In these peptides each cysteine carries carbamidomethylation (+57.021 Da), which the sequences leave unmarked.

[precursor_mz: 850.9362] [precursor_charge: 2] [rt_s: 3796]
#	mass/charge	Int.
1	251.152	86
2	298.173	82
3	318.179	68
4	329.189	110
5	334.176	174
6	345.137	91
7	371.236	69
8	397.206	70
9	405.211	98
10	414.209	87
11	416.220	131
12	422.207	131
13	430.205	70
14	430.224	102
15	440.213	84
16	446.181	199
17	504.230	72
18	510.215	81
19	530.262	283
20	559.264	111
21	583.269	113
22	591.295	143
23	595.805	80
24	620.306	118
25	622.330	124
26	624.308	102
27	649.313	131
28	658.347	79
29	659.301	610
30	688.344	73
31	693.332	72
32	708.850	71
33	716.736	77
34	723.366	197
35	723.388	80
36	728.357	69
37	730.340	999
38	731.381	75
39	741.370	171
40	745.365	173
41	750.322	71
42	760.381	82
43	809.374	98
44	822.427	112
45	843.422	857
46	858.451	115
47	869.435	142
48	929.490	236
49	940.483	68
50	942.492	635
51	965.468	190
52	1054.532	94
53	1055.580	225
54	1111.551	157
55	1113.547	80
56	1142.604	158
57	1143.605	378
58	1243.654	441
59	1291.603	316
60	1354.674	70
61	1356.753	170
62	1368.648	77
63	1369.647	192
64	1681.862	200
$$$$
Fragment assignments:
- y3 +PGR, 329.189
- y4 +S, 416.220
- y5 +N, 530.262
- y6 +E, 659.301
- y7 +A, 730.340
- y8 +L, 843.422
- y9 +V, 942.492
- y10 +L, 1055.580
- y11 +S, 1142.604
- y12 +T, 1243.654
- y12²⁺, 622.330
- y16²⁺, 822.427
- b4, 345.137
- b6 +IT, 559.264
- b9 +SLV, 858.451
- b5-H2O, 440.213
- b8-H2O, 741.370
- b14-H2O, 1354.674
Suggested sequence: GSAEITSLVLAENSPGR
How sure: 99%
Close rivals: n/a
Modified residues: none
Elemental formula: C71H121N21O27
Mass error: -9.5 ppm
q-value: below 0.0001
Species: Bos taurus
Precursor neutral mass: 1699.858 Da
Residues whose order the peaks leave open: S2-E4, P15-R17

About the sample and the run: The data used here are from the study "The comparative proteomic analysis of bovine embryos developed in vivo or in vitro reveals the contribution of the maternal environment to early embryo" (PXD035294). The origin of the sample is Bos taurus. The protease used was trypsin. The instrument used was timsTOF.